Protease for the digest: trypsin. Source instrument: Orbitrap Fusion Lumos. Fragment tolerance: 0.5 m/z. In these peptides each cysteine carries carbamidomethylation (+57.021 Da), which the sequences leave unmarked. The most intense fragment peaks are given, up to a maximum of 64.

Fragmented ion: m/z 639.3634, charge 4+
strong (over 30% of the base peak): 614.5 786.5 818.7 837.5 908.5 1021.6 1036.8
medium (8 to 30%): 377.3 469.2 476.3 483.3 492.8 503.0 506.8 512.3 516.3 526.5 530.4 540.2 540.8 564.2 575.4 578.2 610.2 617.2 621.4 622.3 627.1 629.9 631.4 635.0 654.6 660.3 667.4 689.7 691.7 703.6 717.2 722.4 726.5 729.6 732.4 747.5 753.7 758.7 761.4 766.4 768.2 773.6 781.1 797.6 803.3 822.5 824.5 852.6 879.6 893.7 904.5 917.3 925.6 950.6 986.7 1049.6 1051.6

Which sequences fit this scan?
TPGNITAIRPLKDGVIADFVVTEK
Confidence in the match: 0.99

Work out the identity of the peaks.
908.5 [y8], 786.5 [y22+++], 837.5 [y7], 818.7 [y23+++], 1021.6 [y9 or b10], 1036.8 [y19++], 722.4 [y6], 476.3 [y4], 575.4 [y5], 950.6 [y17++], 377.3 [y3], 689.7 [b13++], 917.3 [b18++], 483.3 [b5]

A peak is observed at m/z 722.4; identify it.
m/z: 722.4 | Ion: y6 | Description: the last 6 residues (FVVTEK), charge 1+

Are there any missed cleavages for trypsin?
Yes, 1: after K12.